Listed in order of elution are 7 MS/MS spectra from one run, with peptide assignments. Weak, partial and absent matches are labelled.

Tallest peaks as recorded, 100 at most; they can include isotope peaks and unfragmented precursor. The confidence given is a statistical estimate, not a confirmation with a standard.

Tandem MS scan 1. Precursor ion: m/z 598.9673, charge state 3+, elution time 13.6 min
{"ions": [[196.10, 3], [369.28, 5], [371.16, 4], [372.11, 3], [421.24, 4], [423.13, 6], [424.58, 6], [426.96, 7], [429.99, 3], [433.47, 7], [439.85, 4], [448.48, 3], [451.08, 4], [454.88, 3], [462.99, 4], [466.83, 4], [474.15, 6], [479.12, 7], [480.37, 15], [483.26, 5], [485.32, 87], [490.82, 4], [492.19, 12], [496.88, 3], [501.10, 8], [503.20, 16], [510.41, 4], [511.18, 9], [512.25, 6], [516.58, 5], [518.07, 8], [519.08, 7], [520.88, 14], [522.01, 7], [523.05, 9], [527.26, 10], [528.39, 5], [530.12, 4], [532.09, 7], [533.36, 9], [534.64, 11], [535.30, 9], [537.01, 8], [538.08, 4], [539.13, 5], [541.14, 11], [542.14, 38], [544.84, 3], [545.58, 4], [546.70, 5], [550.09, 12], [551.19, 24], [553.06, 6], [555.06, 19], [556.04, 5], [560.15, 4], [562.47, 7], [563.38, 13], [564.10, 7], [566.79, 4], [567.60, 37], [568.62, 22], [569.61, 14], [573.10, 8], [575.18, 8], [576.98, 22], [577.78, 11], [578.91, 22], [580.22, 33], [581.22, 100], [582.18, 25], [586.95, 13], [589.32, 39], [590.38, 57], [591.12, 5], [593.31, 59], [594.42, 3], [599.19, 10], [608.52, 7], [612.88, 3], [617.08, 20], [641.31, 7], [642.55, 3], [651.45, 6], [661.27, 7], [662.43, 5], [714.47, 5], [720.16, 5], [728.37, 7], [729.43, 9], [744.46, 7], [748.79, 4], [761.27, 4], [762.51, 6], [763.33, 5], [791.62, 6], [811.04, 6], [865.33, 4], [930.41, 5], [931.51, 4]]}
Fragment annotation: none made
Interpretation: no peptide assigned

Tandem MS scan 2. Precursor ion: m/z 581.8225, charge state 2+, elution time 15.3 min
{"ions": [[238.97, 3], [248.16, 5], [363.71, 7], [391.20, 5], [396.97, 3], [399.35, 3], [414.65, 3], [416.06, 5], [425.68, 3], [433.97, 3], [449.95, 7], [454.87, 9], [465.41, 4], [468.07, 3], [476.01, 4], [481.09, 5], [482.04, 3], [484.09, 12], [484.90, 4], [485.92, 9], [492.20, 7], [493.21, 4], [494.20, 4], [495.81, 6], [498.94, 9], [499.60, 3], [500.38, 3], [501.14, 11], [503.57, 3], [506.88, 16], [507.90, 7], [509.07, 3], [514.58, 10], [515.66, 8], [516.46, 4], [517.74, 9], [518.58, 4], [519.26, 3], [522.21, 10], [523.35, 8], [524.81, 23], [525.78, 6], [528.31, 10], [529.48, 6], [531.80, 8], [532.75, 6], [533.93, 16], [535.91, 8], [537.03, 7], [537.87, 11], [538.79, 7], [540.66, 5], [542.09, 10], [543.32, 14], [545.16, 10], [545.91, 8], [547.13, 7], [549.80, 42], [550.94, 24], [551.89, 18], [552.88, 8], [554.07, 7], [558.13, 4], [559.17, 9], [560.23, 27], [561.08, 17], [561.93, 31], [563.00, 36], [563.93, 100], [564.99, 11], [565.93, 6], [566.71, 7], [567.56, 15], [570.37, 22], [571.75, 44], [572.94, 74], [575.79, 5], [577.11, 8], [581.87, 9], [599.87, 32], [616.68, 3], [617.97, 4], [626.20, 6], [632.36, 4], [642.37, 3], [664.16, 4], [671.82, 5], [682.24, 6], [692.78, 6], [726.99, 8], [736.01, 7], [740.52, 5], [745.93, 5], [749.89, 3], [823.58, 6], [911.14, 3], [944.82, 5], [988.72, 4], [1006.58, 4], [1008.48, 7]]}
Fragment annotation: none made
Interpretation: no reliable match

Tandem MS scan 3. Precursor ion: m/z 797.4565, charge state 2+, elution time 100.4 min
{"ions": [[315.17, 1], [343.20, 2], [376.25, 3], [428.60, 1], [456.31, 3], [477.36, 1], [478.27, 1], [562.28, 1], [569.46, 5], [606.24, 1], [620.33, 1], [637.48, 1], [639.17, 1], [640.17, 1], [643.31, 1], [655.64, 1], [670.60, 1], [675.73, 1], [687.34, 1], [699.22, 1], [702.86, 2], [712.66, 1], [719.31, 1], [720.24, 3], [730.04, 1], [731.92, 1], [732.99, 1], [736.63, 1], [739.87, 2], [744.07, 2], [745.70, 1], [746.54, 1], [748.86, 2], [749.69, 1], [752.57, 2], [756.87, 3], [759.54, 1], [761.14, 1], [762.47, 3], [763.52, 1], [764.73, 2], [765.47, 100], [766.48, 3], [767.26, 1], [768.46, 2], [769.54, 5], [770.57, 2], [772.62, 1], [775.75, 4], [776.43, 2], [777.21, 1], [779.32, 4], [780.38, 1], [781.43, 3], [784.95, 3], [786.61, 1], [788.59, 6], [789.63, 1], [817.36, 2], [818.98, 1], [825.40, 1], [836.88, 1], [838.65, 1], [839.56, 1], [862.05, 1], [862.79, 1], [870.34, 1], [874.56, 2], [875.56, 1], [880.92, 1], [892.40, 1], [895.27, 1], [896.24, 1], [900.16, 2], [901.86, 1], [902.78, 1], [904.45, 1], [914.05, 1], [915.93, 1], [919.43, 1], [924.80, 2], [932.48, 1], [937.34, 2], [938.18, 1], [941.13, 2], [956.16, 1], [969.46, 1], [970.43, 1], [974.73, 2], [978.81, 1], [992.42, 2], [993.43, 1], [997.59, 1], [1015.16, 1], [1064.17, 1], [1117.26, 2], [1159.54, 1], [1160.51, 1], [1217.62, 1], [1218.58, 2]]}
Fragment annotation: 376.25 [y1] | 762.47 [y4] | 974.73 [y6] | 788.59 [precursor-H2O++] | 763.52 [y4 iso1]
Interpretation: [+229.1629]-M[+15.9949]NEVISLWK[+229.1629]
Conf.: possible

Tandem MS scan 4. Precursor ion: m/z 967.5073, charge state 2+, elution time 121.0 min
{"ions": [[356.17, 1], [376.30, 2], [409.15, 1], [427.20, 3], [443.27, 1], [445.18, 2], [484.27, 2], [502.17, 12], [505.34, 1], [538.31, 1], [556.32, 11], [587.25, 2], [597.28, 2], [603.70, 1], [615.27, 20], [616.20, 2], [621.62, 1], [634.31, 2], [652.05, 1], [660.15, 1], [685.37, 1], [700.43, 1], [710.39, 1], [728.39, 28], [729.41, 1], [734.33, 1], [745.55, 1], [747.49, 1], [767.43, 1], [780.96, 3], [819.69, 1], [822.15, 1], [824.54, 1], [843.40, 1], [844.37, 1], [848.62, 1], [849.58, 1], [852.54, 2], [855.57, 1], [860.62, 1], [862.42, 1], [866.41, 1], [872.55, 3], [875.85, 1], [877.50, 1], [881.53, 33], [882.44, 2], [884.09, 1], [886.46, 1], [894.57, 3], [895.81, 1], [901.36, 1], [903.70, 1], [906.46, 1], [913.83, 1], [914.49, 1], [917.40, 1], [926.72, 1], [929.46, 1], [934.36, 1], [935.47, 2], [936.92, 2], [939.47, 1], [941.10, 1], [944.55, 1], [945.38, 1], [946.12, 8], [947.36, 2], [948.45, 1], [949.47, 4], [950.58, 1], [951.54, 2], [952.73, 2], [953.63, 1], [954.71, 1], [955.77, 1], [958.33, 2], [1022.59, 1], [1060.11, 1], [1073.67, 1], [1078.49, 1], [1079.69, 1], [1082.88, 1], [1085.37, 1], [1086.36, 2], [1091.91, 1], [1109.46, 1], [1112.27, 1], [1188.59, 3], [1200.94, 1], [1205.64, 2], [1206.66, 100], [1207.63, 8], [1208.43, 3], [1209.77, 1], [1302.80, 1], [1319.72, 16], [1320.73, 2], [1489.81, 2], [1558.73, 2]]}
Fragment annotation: none made
Interpretation: no peptide assigned

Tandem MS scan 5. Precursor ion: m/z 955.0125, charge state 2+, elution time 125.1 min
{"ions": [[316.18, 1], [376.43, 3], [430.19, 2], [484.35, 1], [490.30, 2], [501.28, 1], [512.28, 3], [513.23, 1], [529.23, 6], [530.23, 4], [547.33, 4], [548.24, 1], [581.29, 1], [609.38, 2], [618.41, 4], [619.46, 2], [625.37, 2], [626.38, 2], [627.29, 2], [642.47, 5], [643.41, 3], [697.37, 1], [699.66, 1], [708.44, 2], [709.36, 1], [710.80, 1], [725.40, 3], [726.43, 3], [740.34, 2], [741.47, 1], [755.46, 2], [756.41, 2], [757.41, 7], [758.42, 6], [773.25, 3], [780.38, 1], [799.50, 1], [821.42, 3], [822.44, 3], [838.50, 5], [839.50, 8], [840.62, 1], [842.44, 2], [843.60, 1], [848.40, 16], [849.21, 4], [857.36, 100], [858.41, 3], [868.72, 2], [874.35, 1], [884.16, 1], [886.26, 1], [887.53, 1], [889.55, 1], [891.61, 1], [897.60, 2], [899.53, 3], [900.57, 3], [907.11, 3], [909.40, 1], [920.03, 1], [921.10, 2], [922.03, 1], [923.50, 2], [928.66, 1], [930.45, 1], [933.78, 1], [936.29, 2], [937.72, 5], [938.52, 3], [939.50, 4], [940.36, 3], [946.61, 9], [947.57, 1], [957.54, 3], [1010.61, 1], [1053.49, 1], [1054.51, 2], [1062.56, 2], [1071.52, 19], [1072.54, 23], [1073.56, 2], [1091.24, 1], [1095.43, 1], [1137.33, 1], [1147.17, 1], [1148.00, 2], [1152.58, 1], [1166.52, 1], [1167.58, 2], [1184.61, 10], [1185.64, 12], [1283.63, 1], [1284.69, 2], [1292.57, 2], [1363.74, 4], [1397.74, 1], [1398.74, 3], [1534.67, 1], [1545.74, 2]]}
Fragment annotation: none made
Interpretation: unassigned

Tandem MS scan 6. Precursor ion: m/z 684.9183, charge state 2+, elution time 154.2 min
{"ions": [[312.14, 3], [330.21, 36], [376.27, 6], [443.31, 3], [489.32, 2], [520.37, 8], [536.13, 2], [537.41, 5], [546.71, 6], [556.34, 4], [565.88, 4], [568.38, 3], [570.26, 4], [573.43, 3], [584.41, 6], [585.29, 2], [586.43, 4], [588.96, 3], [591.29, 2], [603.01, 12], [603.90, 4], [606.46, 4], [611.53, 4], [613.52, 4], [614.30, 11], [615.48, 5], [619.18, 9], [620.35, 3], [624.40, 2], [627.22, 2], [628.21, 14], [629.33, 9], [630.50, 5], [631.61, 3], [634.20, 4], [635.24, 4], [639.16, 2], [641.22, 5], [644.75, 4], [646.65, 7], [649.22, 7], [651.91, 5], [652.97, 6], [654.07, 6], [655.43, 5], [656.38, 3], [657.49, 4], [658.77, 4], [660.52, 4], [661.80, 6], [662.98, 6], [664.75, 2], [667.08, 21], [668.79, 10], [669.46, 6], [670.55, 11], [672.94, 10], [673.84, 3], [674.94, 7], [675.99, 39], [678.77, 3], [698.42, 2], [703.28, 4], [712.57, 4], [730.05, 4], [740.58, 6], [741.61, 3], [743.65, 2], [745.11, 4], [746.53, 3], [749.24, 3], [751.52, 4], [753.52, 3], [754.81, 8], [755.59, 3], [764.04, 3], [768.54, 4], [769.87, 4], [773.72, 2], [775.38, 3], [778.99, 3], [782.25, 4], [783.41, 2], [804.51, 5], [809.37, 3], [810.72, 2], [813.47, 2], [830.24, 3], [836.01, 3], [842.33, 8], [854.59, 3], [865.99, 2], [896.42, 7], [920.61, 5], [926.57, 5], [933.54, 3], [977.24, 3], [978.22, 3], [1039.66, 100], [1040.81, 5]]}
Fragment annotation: none made
Interpretation: unknown

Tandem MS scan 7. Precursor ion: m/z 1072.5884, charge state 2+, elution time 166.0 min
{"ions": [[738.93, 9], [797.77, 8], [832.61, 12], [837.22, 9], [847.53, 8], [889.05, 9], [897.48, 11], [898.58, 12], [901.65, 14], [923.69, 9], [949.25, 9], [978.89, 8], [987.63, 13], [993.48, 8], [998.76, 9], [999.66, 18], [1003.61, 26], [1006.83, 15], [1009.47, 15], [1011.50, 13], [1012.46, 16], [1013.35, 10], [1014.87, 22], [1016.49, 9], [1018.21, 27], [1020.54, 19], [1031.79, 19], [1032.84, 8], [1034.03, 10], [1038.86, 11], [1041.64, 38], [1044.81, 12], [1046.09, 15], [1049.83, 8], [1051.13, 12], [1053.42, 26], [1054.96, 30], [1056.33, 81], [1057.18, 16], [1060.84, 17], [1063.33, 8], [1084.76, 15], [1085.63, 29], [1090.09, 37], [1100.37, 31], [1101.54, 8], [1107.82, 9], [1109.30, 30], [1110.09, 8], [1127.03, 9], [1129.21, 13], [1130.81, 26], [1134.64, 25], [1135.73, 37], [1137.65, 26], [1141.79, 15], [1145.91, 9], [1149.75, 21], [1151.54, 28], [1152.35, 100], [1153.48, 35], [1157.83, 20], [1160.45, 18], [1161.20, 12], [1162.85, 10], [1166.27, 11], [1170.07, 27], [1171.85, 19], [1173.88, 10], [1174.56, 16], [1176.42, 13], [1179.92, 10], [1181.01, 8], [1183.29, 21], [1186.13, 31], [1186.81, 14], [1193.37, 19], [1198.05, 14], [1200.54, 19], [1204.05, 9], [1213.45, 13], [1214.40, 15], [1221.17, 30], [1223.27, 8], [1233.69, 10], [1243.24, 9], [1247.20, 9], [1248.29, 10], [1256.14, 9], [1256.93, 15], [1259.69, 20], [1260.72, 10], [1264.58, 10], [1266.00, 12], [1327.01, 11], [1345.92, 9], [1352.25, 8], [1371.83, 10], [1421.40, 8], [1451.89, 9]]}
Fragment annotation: none made
Interpretation: not identified

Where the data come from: The sample was obtained from Homo sapiens. Sample conditions: fraction: 18. Protease used: trypsin. Instrument: Orbitrap Fusion Lumos (fragmentation by CID). The fragment scans are low resolution (about ±0.5 m/z).